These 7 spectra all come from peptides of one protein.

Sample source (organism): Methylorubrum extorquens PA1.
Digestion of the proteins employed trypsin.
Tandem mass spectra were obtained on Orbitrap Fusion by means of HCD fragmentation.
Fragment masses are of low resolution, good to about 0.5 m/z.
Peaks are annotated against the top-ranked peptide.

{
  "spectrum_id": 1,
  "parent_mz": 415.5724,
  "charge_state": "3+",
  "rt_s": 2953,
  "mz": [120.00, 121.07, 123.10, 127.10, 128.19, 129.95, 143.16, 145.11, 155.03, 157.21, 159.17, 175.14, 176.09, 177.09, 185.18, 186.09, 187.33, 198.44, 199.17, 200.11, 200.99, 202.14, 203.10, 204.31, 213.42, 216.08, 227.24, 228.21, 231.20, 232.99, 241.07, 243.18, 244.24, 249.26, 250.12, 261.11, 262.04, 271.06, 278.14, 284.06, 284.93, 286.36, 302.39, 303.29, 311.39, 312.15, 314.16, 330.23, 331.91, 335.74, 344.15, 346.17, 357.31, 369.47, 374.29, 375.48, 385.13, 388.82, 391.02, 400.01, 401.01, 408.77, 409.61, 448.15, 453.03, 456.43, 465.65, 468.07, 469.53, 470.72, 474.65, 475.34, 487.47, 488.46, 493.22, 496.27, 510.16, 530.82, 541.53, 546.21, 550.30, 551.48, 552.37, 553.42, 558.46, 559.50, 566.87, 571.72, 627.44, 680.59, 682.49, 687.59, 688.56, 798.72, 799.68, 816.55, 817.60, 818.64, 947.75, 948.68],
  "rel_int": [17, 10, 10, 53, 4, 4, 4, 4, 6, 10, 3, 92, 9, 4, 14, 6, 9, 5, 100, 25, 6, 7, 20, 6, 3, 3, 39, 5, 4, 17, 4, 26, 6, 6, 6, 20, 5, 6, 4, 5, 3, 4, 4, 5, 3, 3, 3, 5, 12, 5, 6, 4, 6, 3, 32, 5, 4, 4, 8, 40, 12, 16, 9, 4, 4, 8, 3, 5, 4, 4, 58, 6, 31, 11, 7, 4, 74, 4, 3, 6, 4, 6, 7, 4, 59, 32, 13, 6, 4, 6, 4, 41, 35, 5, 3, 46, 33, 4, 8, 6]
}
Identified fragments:
- 175.14: y1 +R
- 303.29: y2 +K
- 374.29: y3 +A
- 487.47: y4 +L
- 558.46: y5 +A
- 687.59: y6 +E
- 816.55: y7 +E
- 408.77: y7²⁺
- 474.65: y8²⁺ +M
- 510.16: y9²⁺ +A
- 227.24: b2 +LL
- 157.21: y1-H2O
- 357.31: y3-NH3
- 199.17: a2
- 375.48: y3 iso1
- 488.46: y4 iso1
Likeliest peptide: LLAMEEALAKR, 0.99

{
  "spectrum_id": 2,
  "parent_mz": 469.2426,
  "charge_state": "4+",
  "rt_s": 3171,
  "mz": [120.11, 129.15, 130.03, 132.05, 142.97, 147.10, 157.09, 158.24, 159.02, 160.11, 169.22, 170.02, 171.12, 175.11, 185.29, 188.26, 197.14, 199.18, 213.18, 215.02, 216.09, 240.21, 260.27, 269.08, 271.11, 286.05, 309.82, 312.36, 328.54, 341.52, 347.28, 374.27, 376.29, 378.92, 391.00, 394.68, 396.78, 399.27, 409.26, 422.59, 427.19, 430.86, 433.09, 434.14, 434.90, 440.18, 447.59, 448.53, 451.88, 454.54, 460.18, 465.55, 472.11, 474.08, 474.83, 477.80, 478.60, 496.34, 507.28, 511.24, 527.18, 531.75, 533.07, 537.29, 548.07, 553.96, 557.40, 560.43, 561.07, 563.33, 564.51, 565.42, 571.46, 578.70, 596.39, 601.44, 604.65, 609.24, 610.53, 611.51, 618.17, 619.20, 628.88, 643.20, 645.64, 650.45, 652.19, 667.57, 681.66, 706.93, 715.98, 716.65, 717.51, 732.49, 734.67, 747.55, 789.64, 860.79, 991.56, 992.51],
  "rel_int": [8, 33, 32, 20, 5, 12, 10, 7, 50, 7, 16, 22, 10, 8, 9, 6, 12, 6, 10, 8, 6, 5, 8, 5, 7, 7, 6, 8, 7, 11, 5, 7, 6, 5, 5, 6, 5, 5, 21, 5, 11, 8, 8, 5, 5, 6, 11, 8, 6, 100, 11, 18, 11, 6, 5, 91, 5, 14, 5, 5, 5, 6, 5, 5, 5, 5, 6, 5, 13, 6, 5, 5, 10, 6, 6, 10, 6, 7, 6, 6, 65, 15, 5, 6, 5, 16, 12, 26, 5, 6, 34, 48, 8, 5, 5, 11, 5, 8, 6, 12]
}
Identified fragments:
- 147.10: y1 +K
- 561.07: y4 +ERE
- 618.17: y5 +G
- 496.34: y8²⁺ +MLE
- 667.57: y11²⁺ +VDK
- 715.98: y12²⁺ +P
- 477.80: y12³⁺
- 129.15: y1-H2O
- 159.02: W immonium
- 619.20: y5 iso1
Likeliest peptide: WTGVPVDKMLEGEREK, 0.99

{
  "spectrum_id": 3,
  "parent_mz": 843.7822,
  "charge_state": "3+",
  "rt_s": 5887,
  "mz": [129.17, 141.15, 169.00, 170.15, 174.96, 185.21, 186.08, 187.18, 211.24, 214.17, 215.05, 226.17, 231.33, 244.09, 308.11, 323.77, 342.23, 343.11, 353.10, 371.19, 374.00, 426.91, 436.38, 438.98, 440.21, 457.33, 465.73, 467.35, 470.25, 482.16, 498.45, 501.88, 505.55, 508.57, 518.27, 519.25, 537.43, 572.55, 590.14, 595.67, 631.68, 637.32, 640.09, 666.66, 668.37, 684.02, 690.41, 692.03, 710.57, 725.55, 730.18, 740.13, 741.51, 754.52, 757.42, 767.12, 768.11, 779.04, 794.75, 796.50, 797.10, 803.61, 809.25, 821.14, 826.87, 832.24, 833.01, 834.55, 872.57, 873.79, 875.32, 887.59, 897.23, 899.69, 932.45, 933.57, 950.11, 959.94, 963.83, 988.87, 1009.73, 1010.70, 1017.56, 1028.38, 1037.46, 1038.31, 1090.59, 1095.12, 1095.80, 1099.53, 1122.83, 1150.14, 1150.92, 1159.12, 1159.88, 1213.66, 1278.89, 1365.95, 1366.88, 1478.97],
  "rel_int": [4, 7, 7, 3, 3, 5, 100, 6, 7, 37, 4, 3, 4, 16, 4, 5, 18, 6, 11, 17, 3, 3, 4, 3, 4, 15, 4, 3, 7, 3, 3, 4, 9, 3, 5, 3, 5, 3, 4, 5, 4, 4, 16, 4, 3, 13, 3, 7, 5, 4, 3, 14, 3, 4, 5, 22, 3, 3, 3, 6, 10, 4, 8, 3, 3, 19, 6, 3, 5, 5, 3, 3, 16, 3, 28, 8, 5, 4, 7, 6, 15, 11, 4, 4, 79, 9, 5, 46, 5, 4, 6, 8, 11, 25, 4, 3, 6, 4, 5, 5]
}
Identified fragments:
- 371.19: y3 +PVR
- 757.42: y7
- 872.57: y8 +D
- 1009.73: y9 +H
- 505.55: y9²⁺
- 640.09: y12²⁺ +GVI
- 1478.97: y14 +LS
- 740.13: y14²⁺
- 796.50: y15²⁺ +I
- 832.24: y16²⁺ +A
- 932.45: y18²⁺ +AE
- 1037.46: y20²⁺ +PL
- 214.17: b2 +NV
- 342.23: b3 +Q
- 457.33: b4 +D
- 440.21: b4-NH3
- 186.08: a2
- 1010.70: y9 iso1
Likeliest peptide: NVQDPLAEAILSGVIHDGETVPVR, 0.99

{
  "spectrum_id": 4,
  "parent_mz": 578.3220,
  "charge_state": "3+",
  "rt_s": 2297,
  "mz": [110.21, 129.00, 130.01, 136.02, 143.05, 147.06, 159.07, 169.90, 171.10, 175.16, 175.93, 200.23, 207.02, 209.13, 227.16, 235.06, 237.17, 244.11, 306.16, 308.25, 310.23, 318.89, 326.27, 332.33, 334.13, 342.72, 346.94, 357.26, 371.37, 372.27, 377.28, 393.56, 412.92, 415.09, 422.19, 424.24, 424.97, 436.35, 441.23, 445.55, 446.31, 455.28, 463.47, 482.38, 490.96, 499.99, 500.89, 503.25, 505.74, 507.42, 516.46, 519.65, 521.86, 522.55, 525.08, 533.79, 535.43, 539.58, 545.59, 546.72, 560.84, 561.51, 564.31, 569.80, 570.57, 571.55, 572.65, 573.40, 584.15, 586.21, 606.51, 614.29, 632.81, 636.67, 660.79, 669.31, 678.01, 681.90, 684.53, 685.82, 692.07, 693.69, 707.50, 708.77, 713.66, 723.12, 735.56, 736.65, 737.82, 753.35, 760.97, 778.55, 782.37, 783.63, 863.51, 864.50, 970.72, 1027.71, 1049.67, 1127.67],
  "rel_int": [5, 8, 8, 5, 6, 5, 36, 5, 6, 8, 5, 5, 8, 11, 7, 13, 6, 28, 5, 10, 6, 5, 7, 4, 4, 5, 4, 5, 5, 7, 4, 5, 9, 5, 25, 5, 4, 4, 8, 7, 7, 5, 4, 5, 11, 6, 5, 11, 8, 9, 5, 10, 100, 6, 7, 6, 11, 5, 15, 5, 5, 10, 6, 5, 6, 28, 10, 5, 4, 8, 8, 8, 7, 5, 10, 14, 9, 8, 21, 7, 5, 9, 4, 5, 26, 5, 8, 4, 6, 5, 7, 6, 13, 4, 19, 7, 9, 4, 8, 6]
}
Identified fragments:
- 147.06: y1 +K
- 244.11: y2 +P
- 372.27: y3 +Q
- 571.55: y5 +AK
- 684.53: y6 +L
- 499.99: y8²⁺ +QW
- 1127.67: y9 +E
- 678.01: y11²⁺ +QV
- 713.66: y12²⁺ +A
- 782.37: y13²⁺ +H
- 521.86: y13³⁺
- 545.59: y14³⁺ +A
- 171.10: b2 +VA
- 308.25: b3 +H
- 507.42: b5 +AQ
- 606.51: b6 +V
- 735.56: b7 +E
- 863.51: b8 +Q
- 1049.67: b9 +W
- 110.21: H immonium
- 159.07: W immonium
- 736.65: b7 iso1
- 864.50: b8 iso1
Likeliest peptide: VAHAQVEQWLAKQPK, 0.99

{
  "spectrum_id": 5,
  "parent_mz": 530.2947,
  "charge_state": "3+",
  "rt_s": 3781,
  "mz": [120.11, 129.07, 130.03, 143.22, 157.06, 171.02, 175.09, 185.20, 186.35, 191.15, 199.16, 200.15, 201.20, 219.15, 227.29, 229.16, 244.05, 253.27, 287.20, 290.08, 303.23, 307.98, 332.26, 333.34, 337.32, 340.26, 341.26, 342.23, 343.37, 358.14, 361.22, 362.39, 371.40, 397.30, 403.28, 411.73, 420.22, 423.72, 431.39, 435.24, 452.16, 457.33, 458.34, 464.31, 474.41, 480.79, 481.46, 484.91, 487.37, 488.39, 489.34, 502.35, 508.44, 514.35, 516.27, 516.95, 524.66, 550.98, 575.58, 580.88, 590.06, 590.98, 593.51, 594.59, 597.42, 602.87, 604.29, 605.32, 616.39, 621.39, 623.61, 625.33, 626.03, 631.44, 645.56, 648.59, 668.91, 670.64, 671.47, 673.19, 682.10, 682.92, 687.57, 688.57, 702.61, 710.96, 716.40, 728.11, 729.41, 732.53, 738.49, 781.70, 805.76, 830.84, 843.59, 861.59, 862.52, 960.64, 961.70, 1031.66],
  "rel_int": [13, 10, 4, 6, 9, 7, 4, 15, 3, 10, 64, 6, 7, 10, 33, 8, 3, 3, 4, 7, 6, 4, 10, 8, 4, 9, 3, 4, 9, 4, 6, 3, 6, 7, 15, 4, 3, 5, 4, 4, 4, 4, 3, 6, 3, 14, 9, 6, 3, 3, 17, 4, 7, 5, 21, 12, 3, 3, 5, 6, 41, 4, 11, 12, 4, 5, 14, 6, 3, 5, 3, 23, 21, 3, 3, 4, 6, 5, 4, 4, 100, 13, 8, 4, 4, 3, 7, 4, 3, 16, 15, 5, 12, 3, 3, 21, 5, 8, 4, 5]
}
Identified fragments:
- 175.09: y1 +R
- 303.23: y3 +AG
- 489.34: y5 +GE
- 604.29: y6 +D
- 732.53: y7 +K
- 861.59: y8 +E
- 960.64: y9 +V
- 480.79: y9²⁺
- 1031.66: y10 +A
- 516.27: y10²⁺
- 590.06: y11²⁺ +F
- 625.33: y12²⁺ +A
- 682.10: y13²⁺ +L
- 738.49: y14²⁺ +L
- 227.29: b2 +LL
- 340.26: b3 +L
- 199.16: a2
- 120.11: F immonium
- 605.32: y6 iso1
- 862.52: y8 iso1
- 961.70: y9 iso1
Likeliest peptide: LLLAFAVEKDGEAGR, 0.99

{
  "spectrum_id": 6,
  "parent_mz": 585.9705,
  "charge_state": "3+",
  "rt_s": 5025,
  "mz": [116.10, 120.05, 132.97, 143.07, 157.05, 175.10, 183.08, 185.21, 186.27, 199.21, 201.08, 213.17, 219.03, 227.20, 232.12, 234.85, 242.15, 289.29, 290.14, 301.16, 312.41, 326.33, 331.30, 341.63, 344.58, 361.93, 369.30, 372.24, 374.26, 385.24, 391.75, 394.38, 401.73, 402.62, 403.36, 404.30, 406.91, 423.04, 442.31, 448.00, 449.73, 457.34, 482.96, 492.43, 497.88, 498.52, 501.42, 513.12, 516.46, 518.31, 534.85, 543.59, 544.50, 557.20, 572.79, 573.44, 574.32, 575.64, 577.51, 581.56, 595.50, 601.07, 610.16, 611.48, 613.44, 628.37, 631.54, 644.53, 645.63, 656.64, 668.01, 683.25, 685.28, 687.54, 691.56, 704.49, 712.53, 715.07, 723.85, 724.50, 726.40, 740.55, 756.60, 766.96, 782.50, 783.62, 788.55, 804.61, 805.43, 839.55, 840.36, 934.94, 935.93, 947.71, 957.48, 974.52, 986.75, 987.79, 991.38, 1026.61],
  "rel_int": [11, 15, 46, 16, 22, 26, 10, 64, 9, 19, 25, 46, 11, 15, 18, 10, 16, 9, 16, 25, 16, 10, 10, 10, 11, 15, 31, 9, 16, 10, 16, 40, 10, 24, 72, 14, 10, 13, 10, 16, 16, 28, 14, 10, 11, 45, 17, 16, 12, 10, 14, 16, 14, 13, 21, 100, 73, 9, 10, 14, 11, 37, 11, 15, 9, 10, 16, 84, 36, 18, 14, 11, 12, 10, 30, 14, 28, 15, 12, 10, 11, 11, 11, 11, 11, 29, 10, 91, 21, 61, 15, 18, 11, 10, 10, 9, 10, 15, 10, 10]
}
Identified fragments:
- 403.36: y3 +IDR
- 516.46: y4 +L
- 573.44: y5 +G
- 644.53: y6 +A
- 804.61: y7 +C[+57.0215]
- 974.52: y9 +GL
- 601.07: y11²⁺ +PE
- 213.17: b2 +VL
- 326.33: b3 +L
- 782.50: b7
- 839.55: b8 +G
- 185.21: a2
- 404.30: y3 iso1
- 645.63: y6 iso1
- 805.43: y7 iso1
- 840.36: b8 iso1
Likeliest peptide: VLLDDPEGLC[+57.0215]AGLIDR, 0.99

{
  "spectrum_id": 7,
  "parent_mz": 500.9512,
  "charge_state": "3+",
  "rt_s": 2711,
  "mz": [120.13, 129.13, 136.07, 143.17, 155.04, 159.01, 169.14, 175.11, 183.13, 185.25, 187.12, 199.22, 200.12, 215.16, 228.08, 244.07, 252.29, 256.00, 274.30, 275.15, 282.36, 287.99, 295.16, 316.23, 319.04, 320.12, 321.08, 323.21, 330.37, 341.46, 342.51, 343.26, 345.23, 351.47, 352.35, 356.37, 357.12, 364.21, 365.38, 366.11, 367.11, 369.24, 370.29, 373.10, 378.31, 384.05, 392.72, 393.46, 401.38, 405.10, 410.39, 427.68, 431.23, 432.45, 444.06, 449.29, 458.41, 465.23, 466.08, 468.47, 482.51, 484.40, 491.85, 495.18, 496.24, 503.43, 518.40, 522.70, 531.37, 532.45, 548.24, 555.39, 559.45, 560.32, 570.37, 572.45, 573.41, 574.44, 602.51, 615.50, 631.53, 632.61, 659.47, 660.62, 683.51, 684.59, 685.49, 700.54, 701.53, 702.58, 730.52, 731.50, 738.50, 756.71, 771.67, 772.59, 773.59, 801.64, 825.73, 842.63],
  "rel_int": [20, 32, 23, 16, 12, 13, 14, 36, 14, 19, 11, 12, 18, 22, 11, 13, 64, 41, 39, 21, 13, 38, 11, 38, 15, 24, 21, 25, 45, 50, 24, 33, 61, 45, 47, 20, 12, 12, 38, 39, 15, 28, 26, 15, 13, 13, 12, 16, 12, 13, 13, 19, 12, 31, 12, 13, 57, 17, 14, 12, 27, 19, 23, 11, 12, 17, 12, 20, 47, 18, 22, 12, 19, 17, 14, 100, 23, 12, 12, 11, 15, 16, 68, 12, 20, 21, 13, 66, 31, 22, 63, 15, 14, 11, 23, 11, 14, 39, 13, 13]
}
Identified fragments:
- 175.11: y1 +R
- 274.30: y2 +V
- 345.23: y3 +A
- 458.41: y4 +L
- 572.45: y5 +N
- 700.54: y6 +Q
- 842.63: y8 +AA
- 143.17: b3²⁺ +ARG
- 432.45: b4 +F
- 531.37: b5 +V
- 659.47: b6 +Q
- 330.37: b6²⁺
- 730.52: b7 +A
- 366.11: b7²⁺
- 801.64: b8 +A
- 401.38: b8²⁺
- 555.39: y5-NH3
- 683.51: y6-NH3
- 120.13: F immonium
- 532.45: b5 iso1
- 573.41: y5 iso1
- 660.62: b6 iso1
- 701.53: y6 iso1
- 731.50: b7 iso1
Likeliest peptide: ARGFVQAAQNLAVR, 0.99

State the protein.
Chaperone protein ClpB (clpB, B7L2I0).

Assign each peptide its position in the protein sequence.
ARGFVQAAQNLAVR (10-23), VLLDDPEGLCAGLIDR (37-52), VAHAQVEQWLAKQPK (59-73), LLLAFAVEKDGEAGR (111-125), WTGVPVDKMLEGEREK (547-562), LLAMEEALAKR (563-573), NVQDPLAEAILSGVIHDGETVPVR (828-851).

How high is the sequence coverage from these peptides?
111 of the 874 residues, or 13%.